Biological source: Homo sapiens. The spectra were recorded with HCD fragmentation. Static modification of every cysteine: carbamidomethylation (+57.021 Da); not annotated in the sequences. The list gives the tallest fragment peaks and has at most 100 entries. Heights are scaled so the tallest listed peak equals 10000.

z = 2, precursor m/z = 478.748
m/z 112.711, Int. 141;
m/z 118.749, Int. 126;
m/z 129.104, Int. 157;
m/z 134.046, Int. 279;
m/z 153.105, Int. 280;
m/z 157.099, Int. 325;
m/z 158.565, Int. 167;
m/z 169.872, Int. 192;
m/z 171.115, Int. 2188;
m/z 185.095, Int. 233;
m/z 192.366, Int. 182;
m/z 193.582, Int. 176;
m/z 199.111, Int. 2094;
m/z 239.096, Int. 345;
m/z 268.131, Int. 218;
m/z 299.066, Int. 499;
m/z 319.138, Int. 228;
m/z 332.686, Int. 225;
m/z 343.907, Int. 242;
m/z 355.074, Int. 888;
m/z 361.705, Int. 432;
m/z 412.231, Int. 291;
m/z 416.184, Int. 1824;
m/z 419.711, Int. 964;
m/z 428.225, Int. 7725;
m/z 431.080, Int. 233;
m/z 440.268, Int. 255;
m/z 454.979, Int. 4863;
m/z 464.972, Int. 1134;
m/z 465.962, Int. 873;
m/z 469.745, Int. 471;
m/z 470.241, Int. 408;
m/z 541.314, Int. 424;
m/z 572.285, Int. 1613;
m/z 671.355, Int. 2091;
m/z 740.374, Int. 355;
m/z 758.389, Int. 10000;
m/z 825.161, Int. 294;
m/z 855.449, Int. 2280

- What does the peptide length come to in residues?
  The peptide has 9 residues.

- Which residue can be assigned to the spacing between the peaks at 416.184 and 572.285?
  A difference of 156.101 is observed; it matches arginine (R), residue mass 156.101.

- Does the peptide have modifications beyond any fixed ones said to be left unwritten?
  No, there is none to report.

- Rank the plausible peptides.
  TPSVRPGQD - 0.99

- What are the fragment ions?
  134.05	y1+
157.10	int PS-CO
171.12	a2+
185.10	int PS
199.11	b2+
268.13	b3-H2O+
412.23	b8++
416.18	y4+
419.71	y8-NH3++
428.23	y8++
440.27	int PSVR
469.75	precursor-H2O++
470.24	precursor-NH3++
541.31	b5+
572.29	y5+
671.36	y6+
740.37	y7-H2O+
758.39	y7+
855.45	y8+

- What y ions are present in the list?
  y1, y4, y5, y6, y7 and y8.